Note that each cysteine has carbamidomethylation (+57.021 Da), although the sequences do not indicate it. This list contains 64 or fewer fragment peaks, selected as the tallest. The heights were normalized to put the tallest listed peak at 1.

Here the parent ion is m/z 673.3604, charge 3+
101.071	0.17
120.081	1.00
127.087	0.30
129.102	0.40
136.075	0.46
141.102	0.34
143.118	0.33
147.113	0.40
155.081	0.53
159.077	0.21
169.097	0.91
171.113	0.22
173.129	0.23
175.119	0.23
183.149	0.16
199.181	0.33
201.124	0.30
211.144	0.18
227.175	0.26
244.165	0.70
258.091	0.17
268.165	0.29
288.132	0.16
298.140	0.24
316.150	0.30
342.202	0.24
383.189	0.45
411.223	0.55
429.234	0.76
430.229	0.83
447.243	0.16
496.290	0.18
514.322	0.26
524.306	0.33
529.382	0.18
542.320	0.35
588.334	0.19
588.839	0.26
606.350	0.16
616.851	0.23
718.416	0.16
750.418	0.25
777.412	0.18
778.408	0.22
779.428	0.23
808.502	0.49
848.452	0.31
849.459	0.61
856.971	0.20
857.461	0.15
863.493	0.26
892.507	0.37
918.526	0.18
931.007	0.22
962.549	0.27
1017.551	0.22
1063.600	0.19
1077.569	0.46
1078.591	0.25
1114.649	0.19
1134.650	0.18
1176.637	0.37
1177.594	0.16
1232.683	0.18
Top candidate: ASFEDLGHDLGYALLLKR - 0.60
Observed mass: 2017.059 Da
Explained peaks:
| m/z | ion |
|---|---|
| 175.12 | y1 |
| 529.38 | y4 |
| 856.97 | y15^2+ |
| 159.08 | b2 |
| 848.45 | y15-NH3^2+ |
| 288.13 | b3-H2O |
| 120.08 | F immonium |
| 136.08 | Y immonium |

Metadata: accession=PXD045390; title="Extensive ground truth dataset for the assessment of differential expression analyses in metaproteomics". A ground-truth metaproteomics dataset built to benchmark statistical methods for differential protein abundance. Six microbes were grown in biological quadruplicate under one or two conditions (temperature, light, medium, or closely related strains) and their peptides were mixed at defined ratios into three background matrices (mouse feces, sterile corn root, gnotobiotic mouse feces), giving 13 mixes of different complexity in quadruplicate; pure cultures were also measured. Proteins were cut into peptides with trypsin. Instrument: Orbitrap Exploris 480 (fragmentation by HCD).